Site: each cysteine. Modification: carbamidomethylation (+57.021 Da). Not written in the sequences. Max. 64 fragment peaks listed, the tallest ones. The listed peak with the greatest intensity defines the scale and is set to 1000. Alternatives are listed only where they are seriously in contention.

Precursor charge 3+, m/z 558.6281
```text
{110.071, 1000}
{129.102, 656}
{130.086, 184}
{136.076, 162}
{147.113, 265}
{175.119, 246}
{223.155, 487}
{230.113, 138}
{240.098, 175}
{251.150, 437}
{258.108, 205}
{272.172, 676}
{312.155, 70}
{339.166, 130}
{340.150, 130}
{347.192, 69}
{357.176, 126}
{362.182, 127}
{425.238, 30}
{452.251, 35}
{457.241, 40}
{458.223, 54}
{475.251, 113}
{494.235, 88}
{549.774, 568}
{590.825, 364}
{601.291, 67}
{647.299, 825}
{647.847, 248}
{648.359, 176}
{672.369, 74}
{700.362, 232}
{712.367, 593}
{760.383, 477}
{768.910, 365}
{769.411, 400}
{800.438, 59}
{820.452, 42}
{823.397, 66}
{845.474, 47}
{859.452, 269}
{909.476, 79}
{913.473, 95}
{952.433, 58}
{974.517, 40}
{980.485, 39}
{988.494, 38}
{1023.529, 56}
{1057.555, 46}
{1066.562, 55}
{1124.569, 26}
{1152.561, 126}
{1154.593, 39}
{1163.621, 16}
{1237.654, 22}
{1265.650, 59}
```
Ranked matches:
  HLENPPTSQRIEPR - 90%
Modified residues: none
Mass error: -1.2 ppm
Matched intensity: 48%
Bonds covered: 6 of 13
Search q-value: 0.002
Neutral mass: 1672.862 Da
Marked peaks: 110.071 -> imm(H), 272.172 -> y2, 712.367 -> y12++, 223.155 -> a2, 251.150 -> b2, 769.411 -> y13++ isotope, 768.910 -> y13++, 590.825 -> y10++, 647.847 -> y11++, 175.119 -> y1, 339.166 -> internal-LEN-H2O, 362.182 -> b3-H2O, 357.176 -> internal-LEN, 475.251 -> y12+++, 494.235 -> b4, 1066.562 -> y9-NH3, 1163.621 -> y10-NH3

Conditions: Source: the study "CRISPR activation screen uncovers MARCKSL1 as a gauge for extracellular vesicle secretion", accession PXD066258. Species: Homo sapiens. Cleaved with trypsin. Tandem mass spectra were obtained by HCD.